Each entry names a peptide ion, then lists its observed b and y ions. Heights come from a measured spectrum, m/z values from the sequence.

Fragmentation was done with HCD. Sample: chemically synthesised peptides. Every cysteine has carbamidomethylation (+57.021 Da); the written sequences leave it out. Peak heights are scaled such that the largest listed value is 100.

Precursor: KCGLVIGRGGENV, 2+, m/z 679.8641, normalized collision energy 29
118.0863=4 [y1]  232.1292=14 [y2]  289.1329=44 [b2]  346.1544=5 [b3]  361.1718=1 [y3]  442.7604=2 [b8++]  459.2384=19 [b4]  471.2711=1 [b9++]  475.2147=3 [y5]  499.7818=2 [b10++]
558.3068=31 [b5]  564.3032=20 [b11++]  615.8166=11 [y12++]  621.3246=35 [b12++]  631.3158=5 [y6]  688.3373=82 [y7]  728.4124=2 [b7]  801.4213=89 [y8]  884.5135=4 [b8]  900.4897=73 [y9]
998.5564=1 [b10]  1013.5738=13 [y10]  1070.5953=100 [y11]  1127.5990=6 [b11]  1230.6260=89 [y12]

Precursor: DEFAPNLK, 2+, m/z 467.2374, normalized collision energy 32
147.1128=47 [y1]  245.0768=58 [b2]  260.1969=17 [y2]  392.1452=8 [b3]  471.2926=100 [y4]  542.3297=42 [y5]  689.3981=53 [y6]

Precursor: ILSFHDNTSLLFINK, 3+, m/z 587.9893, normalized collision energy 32
147.1128=18 [y1]  227.1754=36 [b2]  261.1557=100 [y2]  261.1577=100 [y4++]  314.2074=6 [b3]  317.6998=3 [y5++]  374.2398=50 [y3]  374.2418=50 [y6++]  414.2060=1 [b7++]  461.2758=3 [b4]
464.7298=3 [b8++]  468.2816=1 [y8++]  508.2458=5 [b9++]  521.3082=66 [y4]  564.7878=2 [b10++]  598.3348=3 [b5]  634.3923=59 [y5]  651.3461=61 [y11++]  724.8802=12 [y12++]  747.4763=23 [y6]
768.3963=62 [y13++]  824.9383=41 [y14++]  827.4046=6 [b7]  834.5084=15 [y7]  928.4523=11 [b8]  935.5560=7 [y8]  1015.4843=34 [b9]  1049.5990=9 [y9]  1128.5684=17 [b10]  1164.6259=20 [y10]
1241.6525=2 [b11]  1301.6848=5 [y11]  1388.7208=4 [b12]

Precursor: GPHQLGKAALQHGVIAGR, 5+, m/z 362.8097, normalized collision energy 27
152.0924=4 [y3++]  155.0815=3 [b2]  175.1190=20 [y1]  232.1404=45 [y2]  303.1775=91 [y3]  359.7034=6 [b7++]  413.5633=32 [b12+++]  416.2616=7 [y4]  430.7405=5 [b9++]  432.5704=100 [b13+++]
465.5932=8 [b14+++]  551.3118=14 [b11++]  590.3045=5 [b6]  648.3520=21 [b13++]  697.8862=5 [b14++]

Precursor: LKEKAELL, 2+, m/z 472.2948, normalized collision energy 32
132.1019=68 [y1]  242.1863=25 [b2]  245.1860=35 [y2]  285.6841=1 [b5++]  350.2054=26 [b6++]  371.2289=21 [b3]  374.2286=2 [y3]  406.7475=34 [b7++]  415.7527=66 [y7++]  445.2657=3 [y4]
499.3239=7 [b4]  570.3610=8 [b5]  573.3607=18 [y5]  699.4036=76 [b6]  702.4033=100 [y6]  812.4876=47 [b7]  830.4982=45 [y7]

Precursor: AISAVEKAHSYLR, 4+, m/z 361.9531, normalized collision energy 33
175.1190=31 [y1]  185.1284=12 [b2]  269.6528=1 [y4++]  272.1605=1 [b3]  288.2030=13 [y2]  338.1823=29 [y5++]  368.2050=5 [y9+++]  373.7008=15 [y6++]  391.8840=4 [y10+++]  420.8947=1 [y11+++]
437.7483=48 [y7++]  451.2664=21 [y3]  502.2696=51 [y8++]  538.2984=85 [y4]  551.8038=46 [y9++]  587.3224=19 [y10++]  630.8384=21 [y11++]  675.3573=83 [y5]  746.3944=100 [y6]  874.4894=32 [y7]
1003.5320=20 [y8]  1102.6003=2 [y9]

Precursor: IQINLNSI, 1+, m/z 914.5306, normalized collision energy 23
219.1339=1 [y2]  242.1499=31 [b2]  333.1768=10 [y3]  355.2340=17 [b3]  446.2609=7 [y4]  469.2769=77 [b4]  560.3038=43 [y5]  582.3610=100 [b5]  673.3879=52 [y6]  696.4039=58 [b6]
783.4359=52 [b7]  801.4465=7 [y7]